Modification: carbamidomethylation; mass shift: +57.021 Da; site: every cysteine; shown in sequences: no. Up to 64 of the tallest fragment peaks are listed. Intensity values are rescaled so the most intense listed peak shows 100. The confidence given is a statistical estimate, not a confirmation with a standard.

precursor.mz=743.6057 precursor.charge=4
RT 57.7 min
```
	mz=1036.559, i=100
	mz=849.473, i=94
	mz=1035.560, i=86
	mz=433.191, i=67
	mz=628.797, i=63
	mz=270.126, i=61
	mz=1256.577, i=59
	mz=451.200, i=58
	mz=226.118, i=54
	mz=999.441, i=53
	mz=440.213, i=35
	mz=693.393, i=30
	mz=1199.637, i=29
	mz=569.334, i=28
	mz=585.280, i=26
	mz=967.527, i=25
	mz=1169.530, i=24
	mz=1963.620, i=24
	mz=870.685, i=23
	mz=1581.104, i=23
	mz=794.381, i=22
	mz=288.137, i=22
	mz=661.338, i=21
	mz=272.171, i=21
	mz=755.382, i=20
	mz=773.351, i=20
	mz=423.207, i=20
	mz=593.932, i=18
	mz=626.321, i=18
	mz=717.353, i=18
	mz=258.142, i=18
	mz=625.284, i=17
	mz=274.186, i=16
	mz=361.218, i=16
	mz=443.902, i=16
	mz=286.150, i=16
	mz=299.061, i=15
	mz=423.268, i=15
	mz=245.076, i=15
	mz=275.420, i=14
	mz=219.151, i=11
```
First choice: WVTFPQVDGQWEELSGLDEEQHSVR - 90%
Elemental formula: C132H191N35O44 | Cleavages seen: 7 of 24 | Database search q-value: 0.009 | Protein match: Ephrin type-B receptor 4 (EPHB4, P54760) | Position in protein: 32-56 | Observed mass: 2970.394 Da | Order taken from the database: W1-V2, T3-L14, G16-L17, D18-E19, E20-H22, V24-R25
Annotated peaks:
```
	mz=1036.559, i=100, ion=unknown
	mz=849.473, i=94, ion=unknown
	mz=1035.560, i=86, ion=unknown
	mz=433.191, i=67, ion=unknown
	mz=628.797, i=63, ion=y11^2
	mz=270.126, i=61, ion=unknown
	mz=1256.577, i=59, ion=y11
	mz=451.200, i=58, ion=unknown
	mz=226.118, i=54, ion=unknown
	mz=999.441, i=53, ion=y8
	mz=440.213, i=35, ion=int PQVD
	mz=693.393, i=30, ion=unknown
	mz=1199.637, i=29, ion=unknown
	mz=569.334, i=28, ion=unknown
	mz=585.280, i=26, ion=y10^2
	mz=967.527, i=25, ion=unknown
	mz=1169.530, i=24, ion=y10
	mz=1963.620, i=24, ion=unknown
	mz=870.685, i=23, ion=unknown
	mz=1581.104, i=23, ion=unknown
	mz=794.381, i=22, ion=unknown
	mz=288.137, i=22, ion=unknown
	mz=661.338, i=21, ion=unknown
	mz=272.171, i=21, ion=unknown
	mz=755.382, i=20, ion=y6
	mz=773.351, i=20, ion=unknown
	mz=423.207, i=20, ion=unknown
	mz=593.932, i=18, ion=unknown
	mz=626.321, i=18, ion=unknown
	mz=717.353, i=18, ion=unknown
	mz=258.142, i=18, ion=int LSG
	mz=625.284, i=17, ion=unknown
	mz=274.186, i=16, ion=y2
	mz=361.218, i=16, ion=y3
	mz=443.902, i=16, ion=unknown
	mz=286.150, i=16, ion=b2
	mz=299.061, i=15, ion=unknown
	mz=423.268, i=15, ion=unknown
	mz=245.076, i=15, ion=unknown
	mz=275.420, i=14, ion=unknown
	mz=219.151, i=11, ion=unknown
```

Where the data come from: Sample origin: Homo sapiens. Protease used: trypsin. MS instrument: Q Exactive | fragmentation: HCD.